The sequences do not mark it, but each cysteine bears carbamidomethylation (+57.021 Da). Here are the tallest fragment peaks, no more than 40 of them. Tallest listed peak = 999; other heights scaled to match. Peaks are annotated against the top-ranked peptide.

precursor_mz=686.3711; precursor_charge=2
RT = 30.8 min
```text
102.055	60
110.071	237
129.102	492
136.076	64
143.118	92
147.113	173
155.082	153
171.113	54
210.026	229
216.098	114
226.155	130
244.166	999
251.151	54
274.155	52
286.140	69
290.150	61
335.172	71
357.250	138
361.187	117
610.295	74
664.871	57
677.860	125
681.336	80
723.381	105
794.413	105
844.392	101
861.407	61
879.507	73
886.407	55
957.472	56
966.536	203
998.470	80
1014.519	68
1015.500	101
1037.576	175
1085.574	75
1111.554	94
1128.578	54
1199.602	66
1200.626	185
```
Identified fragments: imm. H at 110.071 | y1-H2O at 129.102 | imm. Y at 136.076 | y1 at 147.113 | y2-H2O at 226.155 | y2 at 244.166 | int LH at 251.151 | b2 at 335.172 | y3 at 357.250 | parent-NH3^2 at 677.860 | b8-NH3 at 861.407 | y8 at 879.507 | y9 at 966.536 | b9-NH3 at 998.470 | b9 at 1015.500 | y10 at 1037.576 | b10-NH3 at 1111.554 | b10 at 1128.578
Top hit: (+43.01)-KYASSANLHLPK
Confidence: 70%
Runners-up: K(+43.01)YASSANLHLPK - 20%
Same sequence; the site is what is uncertain.
From protein: Alpha-1-antiproteinase (SERPINA1, P34955); Organism: Bos taurus; Observed mass: 1370.728 Da

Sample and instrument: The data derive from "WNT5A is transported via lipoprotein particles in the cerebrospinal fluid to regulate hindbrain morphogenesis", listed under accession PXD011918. Species sampled: Rattus norvegicus. The digestion used trypsin. Instrument = LTQ Orbitrap Elite.